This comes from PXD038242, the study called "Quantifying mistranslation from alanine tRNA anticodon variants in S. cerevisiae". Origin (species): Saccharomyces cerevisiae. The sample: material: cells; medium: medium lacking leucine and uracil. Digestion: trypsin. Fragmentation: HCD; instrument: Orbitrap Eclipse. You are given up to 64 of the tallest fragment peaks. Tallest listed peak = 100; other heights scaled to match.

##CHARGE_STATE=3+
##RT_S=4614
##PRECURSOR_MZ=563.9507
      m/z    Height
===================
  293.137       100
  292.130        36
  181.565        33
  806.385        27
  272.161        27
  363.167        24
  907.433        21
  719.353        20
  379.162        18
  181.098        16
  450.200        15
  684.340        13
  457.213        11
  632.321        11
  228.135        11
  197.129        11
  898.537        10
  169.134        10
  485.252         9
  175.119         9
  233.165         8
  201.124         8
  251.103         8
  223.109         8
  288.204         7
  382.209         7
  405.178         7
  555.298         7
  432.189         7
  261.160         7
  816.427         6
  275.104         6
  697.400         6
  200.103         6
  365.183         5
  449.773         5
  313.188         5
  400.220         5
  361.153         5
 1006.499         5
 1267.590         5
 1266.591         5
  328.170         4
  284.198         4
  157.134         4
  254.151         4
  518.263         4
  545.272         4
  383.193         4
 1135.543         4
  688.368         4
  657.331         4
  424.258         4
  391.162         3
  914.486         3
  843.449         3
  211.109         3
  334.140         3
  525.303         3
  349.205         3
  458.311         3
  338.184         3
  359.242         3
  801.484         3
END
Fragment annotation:
m/z 806.39: y6
m/z 907.43: y7
m/z 719.35: y5
m/z 684.34: b6
m/z 457.21: PVME internal
m/z 632.32: y4
m/z 228.14: b2
m/z 485.25: y3
m/z 175.12: y1
m/z 555.30: b5
m/z 1006.50: y8
m/z 1267.59: y10 isotope
m/z 1266.59: y10
m/z 328.17: PVM internal
m/z 1135.54: y9
m/z 657.33: PVMEVT internal
m/z 424.26: b4
m/z 211.11: b2-NH3
m/z 338.18: y2
Potential peptides:
- GK(ac)PVMEVTSSFFYR (90%)
- (ac)-GKPVMEVTSSFFYR (5%)
Localization is not certain.
Formula: C78H116N18O22S | Calculated monoisotopic mass: 1688.8232 Da | Precursor error: +4.2 ppm | Source protein: Fatty acid synthase subunit beta (FAS1, P07149) | Residues: 1400-1413 | Measured neutral mass: 1688.830 Da | Termini: one end was not made by the enzyme